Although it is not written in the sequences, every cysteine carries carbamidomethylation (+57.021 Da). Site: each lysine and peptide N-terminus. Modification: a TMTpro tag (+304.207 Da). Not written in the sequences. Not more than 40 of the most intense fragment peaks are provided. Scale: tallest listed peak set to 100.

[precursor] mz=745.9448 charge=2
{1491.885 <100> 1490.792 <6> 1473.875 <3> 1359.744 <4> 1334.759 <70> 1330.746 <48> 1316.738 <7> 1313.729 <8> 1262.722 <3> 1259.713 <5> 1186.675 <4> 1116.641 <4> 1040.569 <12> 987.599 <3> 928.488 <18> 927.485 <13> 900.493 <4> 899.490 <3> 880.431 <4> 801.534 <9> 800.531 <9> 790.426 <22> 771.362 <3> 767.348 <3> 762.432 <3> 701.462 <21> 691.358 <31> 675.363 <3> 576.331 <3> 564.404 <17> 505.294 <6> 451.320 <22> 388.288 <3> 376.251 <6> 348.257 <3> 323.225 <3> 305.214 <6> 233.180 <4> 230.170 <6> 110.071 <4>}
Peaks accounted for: 451.32 = y1, 564.40 = y2, 701.46 = y3, 800.53 = y4, 376.25 = b1, 505.29 = b2, 576.33 = b3, 691.36 = b4, 790.43 = b5, 927.49 = b6, 1040.57 = b7, 348.26 = a1, 762.43 = a5, 899.49 = a6, 110.07 = immonium H, 305.21 = tag ion
Match: AEADVHIK, probability 99%
Modifications: only the fixed ones
Precursor mass error: +0.0 ppm
Backbone bonds with an ion: 7 of 7
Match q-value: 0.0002
Protein match: Microtubule-associated protein 1B (Map1b, P15205)
Position in protein: 973-980
Protein's organism: Rattus norvegicus
Measured neutral mass: 1489.875 Da
Order taken from the database: none

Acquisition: Sampled organism(s): Rattus norvegicus. Recorded for this sample: material: hippocampus; time: aged (70 weeks old at start); tmt mix: ethanol gavage and water gavage rats; fraction: 20. Cleaved with trypsin. The measurements were made on Q Exactive HF.